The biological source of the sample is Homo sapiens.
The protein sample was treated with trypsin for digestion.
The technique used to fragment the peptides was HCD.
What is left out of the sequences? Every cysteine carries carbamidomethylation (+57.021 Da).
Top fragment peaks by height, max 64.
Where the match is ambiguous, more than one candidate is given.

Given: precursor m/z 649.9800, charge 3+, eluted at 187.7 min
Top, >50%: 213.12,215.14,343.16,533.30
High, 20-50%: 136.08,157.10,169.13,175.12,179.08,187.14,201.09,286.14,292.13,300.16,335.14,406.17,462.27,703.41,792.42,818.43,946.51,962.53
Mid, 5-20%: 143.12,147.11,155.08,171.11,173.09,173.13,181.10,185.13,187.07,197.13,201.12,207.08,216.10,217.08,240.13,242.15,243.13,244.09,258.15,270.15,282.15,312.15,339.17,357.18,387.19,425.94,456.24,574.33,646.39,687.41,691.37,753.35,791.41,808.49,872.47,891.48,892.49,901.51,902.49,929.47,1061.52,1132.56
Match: (carb)-LEGLGSSEADQDGLASTVR - high, 99%
Mods: carbamylation on the N-terminus; Elemental formula: C78H130N24O34; Error: +0.0 ppm; Share of listed intensity explained: 37%; Bond coverage: 12 of 18; Source protein: Cytoskeleton-associated protein 4 (CKAP4, Q07065); Protein positions: 455-473
Explained peaks: 175.12 y_1; 462.27 y_4; 533.30 y_5; 646.39 y_6; 703.41 y_7; 818.43 y_8; 1061.52 y_10; 1132.56 y_11; 157.10 b_1; 286.14 b_2; 343.16 b_3; 456.24 b_4; 929.47 y_9-NH3; 258.15 a_2; 242.15 internal-GLA; 282.15 internal-EGL-H2O; 300.16 internal-EGL; 357.18 internal-EGLG